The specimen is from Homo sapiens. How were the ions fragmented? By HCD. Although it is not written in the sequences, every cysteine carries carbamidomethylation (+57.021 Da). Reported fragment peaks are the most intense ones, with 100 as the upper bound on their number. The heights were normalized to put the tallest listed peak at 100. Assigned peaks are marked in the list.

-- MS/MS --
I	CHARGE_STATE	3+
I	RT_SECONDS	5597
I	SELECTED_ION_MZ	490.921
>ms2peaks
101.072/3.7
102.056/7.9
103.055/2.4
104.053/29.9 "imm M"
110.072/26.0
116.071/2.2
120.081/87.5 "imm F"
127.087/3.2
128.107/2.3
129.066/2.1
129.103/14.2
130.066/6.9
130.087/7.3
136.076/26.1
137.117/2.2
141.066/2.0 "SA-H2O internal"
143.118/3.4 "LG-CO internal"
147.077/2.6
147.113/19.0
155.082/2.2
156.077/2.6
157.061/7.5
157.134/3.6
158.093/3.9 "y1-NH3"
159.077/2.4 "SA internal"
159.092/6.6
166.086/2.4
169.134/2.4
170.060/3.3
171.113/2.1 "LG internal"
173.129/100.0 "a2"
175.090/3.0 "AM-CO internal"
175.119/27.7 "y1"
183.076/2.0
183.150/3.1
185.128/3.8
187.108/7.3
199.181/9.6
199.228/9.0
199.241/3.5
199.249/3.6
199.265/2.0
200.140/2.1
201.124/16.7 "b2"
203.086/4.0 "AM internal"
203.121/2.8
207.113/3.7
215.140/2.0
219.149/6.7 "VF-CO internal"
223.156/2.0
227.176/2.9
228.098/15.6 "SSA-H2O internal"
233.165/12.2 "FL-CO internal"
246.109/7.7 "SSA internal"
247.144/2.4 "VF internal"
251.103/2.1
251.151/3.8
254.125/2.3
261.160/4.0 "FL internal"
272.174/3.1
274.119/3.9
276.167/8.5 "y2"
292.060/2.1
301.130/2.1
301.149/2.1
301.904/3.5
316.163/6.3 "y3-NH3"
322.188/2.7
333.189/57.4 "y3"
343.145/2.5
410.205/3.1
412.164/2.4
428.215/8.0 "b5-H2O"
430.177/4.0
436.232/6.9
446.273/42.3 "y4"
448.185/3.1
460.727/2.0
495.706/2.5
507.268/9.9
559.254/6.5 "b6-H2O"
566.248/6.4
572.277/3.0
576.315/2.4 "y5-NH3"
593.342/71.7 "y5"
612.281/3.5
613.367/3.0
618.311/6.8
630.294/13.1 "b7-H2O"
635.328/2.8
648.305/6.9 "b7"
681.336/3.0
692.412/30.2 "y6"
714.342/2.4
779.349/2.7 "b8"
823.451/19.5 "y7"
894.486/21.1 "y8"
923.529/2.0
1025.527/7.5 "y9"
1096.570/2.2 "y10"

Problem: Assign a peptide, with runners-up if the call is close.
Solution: SISSAMAMVFLGTR
Estimated probability: 0.99

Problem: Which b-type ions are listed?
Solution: b2, b7 and b8.

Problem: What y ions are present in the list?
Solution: y1, y2, y3, y4, y5, y6, y7, y8, y9 and y10.

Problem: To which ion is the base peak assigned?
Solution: m/z 173.129 = a2; the first 2 residues (SI), charge 1+, minus CO.